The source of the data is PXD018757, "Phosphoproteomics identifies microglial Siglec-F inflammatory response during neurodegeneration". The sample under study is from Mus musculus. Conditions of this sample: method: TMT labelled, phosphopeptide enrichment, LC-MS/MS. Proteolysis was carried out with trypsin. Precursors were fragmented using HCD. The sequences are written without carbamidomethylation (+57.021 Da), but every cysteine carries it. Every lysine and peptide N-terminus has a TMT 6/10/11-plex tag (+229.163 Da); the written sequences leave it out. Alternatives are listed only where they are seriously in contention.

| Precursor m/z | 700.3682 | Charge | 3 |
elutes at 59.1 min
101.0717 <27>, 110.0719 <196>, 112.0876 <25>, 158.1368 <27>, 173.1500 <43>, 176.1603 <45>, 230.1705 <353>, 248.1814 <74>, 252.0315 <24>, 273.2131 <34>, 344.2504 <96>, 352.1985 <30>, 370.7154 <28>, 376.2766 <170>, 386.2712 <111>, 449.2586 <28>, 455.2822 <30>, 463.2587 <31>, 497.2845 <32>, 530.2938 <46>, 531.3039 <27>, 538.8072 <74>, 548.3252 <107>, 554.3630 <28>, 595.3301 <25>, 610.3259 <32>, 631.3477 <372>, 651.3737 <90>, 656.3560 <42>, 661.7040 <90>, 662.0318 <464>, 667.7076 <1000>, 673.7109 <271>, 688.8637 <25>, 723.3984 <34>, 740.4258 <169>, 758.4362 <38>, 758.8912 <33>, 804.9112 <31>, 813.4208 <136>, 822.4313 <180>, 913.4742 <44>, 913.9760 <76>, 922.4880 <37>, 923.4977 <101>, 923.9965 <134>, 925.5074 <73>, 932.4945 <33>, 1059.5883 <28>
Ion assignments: 376.2766 [y1], 548.3252 [y3], 538.8072 [y7^2], 631.3477 [y9^2], 688.8637 [y10^2], 386.2712 [b1], 531.3039 [y3-17], 1059.5883 [y7-17], 530.2938 [y7-17^2], 758.8912 [y12-98^2], 554.3630 [b3-98], 740.4258 [b5-98], 370.7154 [b5-98^2], 925.5074 [b7-98], 463.2587 [b7-98^2], 813.4208 [b13-98^2], 667.7076 [prec-98^3], 101.0717 [imm Q], 112.0876 [imm R-17], 230.1705 [whole tag]
Candidate: RVS[Phospho]ADGQPFQRGDK (0.99)
Chemical formula: C81[13C]8H146N25[15N]2O29P
Theoretical neutral mass: 2098.0726 Da
Precursor error: +4.8 ppm
Bond coverage: 6 of 13
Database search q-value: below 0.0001
Source protein: E3 ubiquitin-protein ligase MIB2 (Mib2, Q8R516)
Organism: Mus musculus
Precursor neutral mass: 2098.083 Da
Order not fixed by the main ion series: V2-A4, G6-Q7, P8-R11, G12-D13